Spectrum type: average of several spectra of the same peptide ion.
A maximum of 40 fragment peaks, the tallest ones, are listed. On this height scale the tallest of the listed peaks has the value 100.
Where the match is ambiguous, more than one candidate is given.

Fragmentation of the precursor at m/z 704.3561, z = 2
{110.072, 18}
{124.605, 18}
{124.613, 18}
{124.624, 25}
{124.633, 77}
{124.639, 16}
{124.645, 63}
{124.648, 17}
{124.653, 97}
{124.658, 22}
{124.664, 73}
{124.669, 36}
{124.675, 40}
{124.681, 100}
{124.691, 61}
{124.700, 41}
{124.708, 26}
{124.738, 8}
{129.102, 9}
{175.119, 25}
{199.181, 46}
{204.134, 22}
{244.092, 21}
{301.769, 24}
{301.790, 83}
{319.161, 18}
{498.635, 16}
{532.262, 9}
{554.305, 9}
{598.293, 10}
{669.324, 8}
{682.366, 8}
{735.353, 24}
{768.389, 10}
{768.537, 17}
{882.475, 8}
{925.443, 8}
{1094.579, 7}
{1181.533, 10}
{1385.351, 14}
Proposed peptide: IIDSMIHAAHN[+0.9840]GK
Estimated probability: 90%
Molecular formula: C60H98N18O19S | Bond coverage: 5 of 12 | From protein: Polyphosphate kinase (ppk, P0A7B1) | Protein positions: 382-394
Matched peaks: 110.07 = immonium H, 129.10 = y1-H2O, 199.18 = a2, 204.13 = y2, 319.16 = y3, 598.29 = y6, 735.35 = y7, 1181.53 = y11

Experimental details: The sample analysed here came from Escherichia coli. Dissociation method: HCD.